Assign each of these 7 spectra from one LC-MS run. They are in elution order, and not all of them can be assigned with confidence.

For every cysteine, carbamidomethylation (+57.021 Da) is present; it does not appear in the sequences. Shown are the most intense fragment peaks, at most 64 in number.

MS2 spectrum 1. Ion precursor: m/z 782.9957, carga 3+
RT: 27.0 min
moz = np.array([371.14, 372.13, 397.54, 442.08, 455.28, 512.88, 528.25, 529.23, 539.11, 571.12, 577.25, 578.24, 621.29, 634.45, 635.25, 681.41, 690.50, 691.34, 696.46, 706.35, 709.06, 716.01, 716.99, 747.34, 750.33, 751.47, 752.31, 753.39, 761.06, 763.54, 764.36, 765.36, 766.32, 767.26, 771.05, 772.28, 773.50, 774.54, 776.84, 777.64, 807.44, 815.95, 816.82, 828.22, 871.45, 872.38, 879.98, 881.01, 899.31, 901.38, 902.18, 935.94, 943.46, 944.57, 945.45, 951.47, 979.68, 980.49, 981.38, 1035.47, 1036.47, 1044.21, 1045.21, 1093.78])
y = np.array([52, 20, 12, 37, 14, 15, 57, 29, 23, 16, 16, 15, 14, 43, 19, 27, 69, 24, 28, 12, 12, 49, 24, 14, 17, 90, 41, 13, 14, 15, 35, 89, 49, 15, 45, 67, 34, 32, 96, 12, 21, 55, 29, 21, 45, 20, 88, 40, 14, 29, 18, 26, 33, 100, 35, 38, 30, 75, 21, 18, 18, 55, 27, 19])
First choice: QMQAEQEAYNEDDEHPGAQR at M+1 [95%]
Calculated mass: 2344.9615 Da
Peaks accounted for: 528.25 is y5, 455.28 is y8(2+), 512.88 is y9(2+), 577.25 is y10(2+), 634.45 is y11(2+), 716.01 is y12(2+), 751.47 is y13(2+), 815.95 is y14(2+), 879.98 is y15(2+), 944.57 is y16(2+), 1044.21 is y18(2+), 696.46 is y18(3+), 571.12 is b5-NH3, 828.22 is b7-NH3, 899.31 is b8-NH3

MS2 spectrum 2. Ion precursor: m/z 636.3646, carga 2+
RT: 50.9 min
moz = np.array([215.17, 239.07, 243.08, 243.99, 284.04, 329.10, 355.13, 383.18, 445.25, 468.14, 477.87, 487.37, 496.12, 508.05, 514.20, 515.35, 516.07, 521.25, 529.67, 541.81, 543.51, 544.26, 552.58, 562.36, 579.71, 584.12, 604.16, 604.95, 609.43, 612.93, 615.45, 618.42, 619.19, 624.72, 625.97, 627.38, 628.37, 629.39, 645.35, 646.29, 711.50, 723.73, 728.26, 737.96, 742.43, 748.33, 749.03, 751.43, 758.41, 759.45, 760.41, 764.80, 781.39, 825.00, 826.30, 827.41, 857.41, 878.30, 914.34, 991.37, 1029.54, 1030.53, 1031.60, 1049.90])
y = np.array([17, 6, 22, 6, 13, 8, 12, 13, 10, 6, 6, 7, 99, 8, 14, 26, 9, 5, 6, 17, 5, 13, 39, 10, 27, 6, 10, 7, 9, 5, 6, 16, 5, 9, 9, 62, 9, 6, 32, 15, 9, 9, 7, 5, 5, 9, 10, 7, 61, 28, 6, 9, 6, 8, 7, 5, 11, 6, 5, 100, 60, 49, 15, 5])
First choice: LEN(+0.98)GVLTVNLAK [98%]
Calculated mass: 1270.7133 Da
Precursor mass error: +1.1 ppm
Peaks accounted for: 445.25 is y4, 544.26 is y5, 645.35 is y6, 758.41 is y7, 857.41 is y8, 1029.54 is y10, 515.35 is y10(2+), 579.71 is y11(2+), 243.08 is b2, 514.20 is b5, 728.26 is b7, 827.41 is b8, 496.12 is b5-H2O, 215.17 is a2, 646.29 is y6 iso1, 759.45 is y7 iso1, 1030.53 is y10 iso1

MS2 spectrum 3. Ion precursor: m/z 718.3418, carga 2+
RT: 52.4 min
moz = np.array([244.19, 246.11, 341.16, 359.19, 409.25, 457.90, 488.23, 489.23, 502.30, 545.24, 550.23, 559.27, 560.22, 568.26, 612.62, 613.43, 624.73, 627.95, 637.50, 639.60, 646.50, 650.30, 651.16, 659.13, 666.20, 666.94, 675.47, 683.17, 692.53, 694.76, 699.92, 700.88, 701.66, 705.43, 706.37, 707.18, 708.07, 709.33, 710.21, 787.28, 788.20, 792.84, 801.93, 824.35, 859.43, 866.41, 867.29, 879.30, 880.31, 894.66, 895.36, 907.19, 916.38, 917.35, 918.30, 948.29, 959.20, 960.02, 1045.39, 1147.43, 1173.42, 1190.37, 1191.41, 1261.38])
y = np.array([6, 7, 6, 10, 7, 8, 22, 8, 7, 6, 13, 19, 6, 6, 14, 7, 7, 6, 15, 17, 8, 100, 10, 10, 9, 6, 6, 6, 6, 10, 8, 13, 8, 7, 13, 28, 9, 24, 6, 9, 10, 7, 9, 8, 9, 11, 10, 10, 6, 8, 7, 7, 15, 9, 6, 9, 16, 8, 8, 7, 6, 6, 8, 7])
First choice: ASMTEEDLAELAR [90%]
Calculated mass: 1434.6661 Da
Precursor mass error: +2.1 ppm
Peaks accounted for: 246.11 is y2, 359.19 is y3, 488.23 is y4, 559.27 is y5, 787.28 is y7, 916.38 is y8, 1045.39 is y9, 639.60 is y11(2+), 948.29 is b9, 1190.37 is b11, 1261.38 is b12, 341.16 is y3-H2O, 502.30 is b5-H2O, 1173.42 is b11-NH3, 709.33 is p-H2O(2+), 489.23 is y4 iso1, 560.22 is y5 iso1, 917.35 is y8 iso1

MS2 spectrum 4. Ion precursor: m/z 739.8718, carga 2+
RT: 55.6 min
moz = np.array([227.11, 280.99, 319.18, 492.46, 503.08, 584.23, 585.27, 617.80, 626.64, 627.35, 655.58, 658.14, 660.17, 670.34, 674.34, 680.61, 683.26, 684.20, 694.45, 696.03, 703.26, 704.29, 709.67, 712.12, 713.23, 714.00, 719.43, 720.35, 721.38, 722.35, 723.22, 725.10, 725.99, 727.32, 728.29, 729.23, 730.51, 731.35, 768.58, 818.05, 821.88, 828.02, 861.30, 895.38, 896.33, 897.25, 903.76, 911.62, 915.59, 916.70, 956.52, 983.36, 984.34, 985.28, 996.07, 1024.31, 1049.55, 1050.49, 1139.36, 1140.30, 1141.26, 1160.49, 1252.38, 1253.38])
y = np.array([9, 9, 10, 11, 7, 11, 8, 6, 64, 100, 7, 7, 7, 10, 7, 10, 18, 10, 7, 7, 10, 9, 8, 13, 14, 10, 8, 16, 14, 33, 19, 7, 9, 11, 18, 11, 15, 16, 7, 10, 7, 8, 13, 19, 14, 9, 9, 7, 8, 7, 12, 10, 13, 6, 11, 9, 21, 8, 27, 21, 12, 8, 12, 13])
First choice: LLLN(+0.98)ESNEFVGDK [95%]
Calculated mass: 1477.7300 Da
Precursor mass error: -0.7 ppm
Peaks accounted for: 319.18 is y3, 694.45 is y6, 895.38 is y8, 1024.31 is y9, 1139.36 is y10, 1252.38 is y11, 626.64 is y11(2+), 683.26 is y12(2+), 227.11 is b2, 584.23 is b5, 1160.49 is b10, 617.80 is y11-H2O(2+), 674.34 is y12-H2O(2+), 1140.30 is y10 iso1

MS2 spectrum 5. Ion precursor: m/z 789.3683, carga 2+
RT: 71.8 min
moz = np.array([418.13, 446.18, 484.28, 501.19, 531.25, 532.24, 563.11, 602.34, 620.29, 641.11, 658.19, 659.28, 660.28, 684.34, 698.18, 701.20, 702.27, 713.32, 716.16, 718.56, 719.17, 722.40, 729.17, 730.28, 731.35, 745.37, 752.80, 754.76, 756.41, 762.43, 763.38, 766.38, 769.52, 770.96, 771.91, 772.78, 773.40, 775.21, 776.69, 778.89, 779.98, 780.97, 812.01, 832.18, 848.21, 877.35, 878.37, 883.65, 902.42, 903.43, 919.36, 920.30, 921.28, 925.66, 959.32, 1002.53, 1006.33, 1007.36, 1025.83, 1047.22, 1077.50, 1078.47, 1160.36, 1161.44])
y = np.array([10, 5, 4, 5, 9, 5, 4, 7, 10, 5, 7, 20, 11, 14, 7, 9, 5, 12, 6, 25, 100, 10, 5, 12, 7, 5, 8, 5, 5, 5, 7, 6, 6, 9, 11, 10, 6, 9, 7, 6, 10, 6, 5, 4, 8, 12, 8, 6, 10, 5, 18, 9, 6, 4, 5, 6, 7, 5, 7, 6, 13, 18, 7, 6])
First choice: N(+0.98)GEQAAEFAGALGWR [65%] / NGEQ(+0.98)AAEFAGALGWR [20%]
Same sequence; the site is what is uncertain.
Peaks accounted for for the leading candidate: 418.13 is y3, 531.25 is y4, 602.34 is y5, 659.28 is y6, 730.28 is y7, 877.35 is y8, 1077.50 is y10, 501.19 is b5, 701.20 is b7, 848.21 is b8, 919.36 is b9, 1160.36 is b12, 713.32 is y7-NH3, 959.32 is b10-NH3, 660.28 is y6 iso1, 702.27 is b7 iso1, 731.35 is y7 iso1, 878.37 is y8 iso1, 920.30 is b9 iso1, 1161.44 is b12 iso1

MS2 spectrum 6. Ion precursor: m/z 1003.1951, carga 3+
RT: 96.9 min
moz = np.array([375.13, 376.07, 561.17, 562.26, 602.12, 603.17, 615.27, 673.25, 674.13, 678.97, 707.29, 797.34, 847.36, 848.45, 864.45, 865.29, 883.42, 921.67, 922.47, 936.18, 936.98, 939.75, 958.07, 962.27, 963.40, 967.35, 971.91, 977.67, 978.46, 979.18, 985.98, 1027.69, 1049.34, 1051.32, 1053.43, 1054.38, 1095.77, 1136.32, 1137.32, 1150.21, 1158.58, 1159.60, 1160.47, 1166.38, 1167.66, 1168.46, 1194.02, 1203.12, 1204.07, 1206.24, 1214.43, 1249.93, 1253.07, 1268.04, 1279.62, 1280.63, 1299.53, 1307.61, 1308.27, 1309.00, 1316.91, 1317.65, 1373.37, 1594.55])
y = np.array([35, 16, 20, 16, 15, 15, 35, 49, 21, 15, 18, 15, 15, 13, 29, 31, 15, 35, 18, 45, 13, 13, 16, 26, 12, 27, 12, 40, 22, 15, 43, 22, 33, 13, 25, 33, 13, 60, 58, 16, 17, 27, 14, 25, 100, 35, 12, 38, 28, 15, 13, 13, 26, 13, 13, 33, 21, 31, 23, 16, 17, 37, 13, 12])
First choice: LLFEVAPLGLLIENAGGYSSDGTQSVLDK at M+1 [99%]
Calculated mass: 3005.5597 Da
Peaks accounted for: 375.13 is y3, 561.17 is y5, 847.36 is y8, 962.27 is y9, 1049.34 is y10, 1136.32 is y11, 1299.53 is y12, 678.97 is y13(2+), 707.29 is y14(2+), 864.45 is y17(2+), 977.67 is y19(2+), 1167.66 is y23(2+), 1203.12 is y24(2+), 1253.07 is y25(2+), 1317.65 is y26(2+), 602.12 is b5, 673.25 is b6, 883.42 is b8, 1053.43 is b10, 1166.38 is b11, 1279.62 is b12, 797.34 is b15(2+), 936.18 is b18(2+), 1159.60 is b23(2+), 1373.37 is b27(2+), 1158.58 is y23-H2O(2+), 1194.02 is y24-H2O(2+), 865.29 is b8-H2O, 1214.43 is b24-H2O(2+), 1307.61 is b26-H2O(2+), 674.13 is b6 iso1, 963.40 is y9 iso1

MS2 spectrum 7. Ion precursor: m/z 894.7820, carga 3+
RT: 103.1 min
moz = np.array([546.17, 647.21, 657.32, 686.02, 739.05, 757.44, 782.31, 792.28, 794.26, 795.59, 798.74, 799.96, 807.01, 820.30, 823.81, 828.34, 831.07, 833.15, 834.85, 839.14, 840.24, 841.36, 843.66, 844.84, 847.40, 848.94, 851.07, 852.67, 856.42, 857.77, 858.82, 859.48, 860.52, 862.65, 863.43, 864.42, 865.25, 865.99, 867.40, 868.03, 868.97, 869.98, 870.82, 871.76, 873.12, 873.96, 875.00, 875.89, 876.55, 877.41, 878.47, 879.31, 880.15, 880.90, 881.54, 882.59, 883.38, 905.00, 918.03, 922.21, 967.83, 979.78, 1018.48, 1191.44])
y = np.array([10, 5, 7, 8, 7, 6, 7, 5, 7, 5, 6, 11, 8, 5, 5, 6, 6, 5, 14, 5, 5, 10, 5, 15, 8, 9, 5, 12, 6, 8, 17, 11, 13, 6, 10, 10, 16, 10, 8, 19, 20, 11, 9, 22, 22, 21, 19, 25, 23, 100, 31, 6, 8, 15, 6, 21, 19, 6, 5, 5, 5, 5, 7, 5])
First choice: VEDLYNLMNVVLQEVQFTDQQR at M+1 [75%]
Peaks accounted for: 546.17 is y4, 647.21 is y5, 794.26 is y6, 795.59 is y13(2+), 852.67 is y14(2+), 918.03 is y15(2+), 847.40 is b7, 1191.44 is b10, 831.07 is b14(2+), 880.90 is b15(2+)

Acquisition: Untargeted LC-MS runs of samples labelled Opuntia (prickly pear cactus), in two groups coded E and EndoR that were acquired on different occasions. Digestion of the proteins employed trypsin. How were the ions fragmented? By CID. Fragment m/z values are accurate only to about 0.5.